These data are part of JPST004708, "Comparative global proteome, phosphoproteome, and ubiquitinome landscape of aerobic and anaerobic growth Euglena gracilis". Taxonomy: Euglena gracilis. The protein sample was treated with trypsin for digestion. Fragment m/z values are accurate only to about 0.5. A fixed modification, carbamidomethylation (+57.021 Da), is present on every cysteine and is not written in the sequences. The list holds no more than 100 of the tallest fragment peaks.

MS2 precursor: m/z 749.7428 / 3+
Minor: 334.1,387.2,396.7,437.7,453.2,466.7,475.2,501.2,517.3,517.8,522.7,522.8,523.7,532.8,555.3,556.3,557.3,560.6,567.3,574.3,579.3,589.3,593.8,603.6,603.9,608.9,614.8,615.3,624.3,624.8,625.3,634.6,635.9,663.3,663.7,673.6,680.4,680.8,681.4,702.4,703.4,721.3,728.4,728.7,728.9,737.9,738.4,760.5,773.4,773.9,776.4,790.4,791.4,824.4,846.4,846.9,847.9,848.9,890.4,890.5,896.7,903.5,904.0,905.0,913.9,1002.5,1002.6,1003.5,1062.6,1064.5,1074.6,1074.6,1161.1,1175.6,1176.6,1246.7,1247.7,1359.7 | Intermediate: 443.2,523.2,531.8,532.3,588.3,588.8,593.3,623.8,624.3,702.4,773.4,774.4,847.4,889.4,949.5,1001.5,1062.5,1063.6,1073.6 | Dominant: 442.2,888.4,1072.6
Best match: SVHEPLQTGLIAIDAM[Oxidation]IPIGR (confidence 99%)
Mods: oxidation on M16 | Monoisotopic mass: 2246.2093 Da | Mass error: -1.2 ppm | Intensity explained: 63% | Cleavages seen: 12 of 20 | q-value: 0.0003 | Source protein: ATP synthase subunit alpha, chloroplastic (atpA, P30392) | Location: 142-162 | Precursor neutral mass: 2246.207 Da | Order not shown by the fragments: S1-E4, P5-L6, T8-G9, P18-R21
Labelled peaks:
ion	m/z
y8	888.4
y4	442.2
y10	1072.6
y9	1001.5
b10^2	531.8
b12^2	623.8
b11^2	588.8
y7	773.4
b10	1062.5
y10 iso1	1073.6
y8 iso1	889.4
y6	702.4
y11^2	593.3
b10-NH3^2 or b10-H2O^2	523.2
y4 iso1	443.2
b16^2	847.4
b9	949.5
b11	1175.6
b13^2	680.4
b12	1246.7
y9 iso1	1002.5
y5	555.3
b14^2	738.4
b15^2	773.9
b11-H2O^2	579.3
b7	791.4
b17^2	904.0
b6	663.3
b12-NH3^2 or b12-H2O^2	615.3
y9^2	501.2
b11 iso1	1176.6
y5 iso1	556.3
b12 iso1	1247.7
b4	453.2
b13	1359.7
b9^2	475.2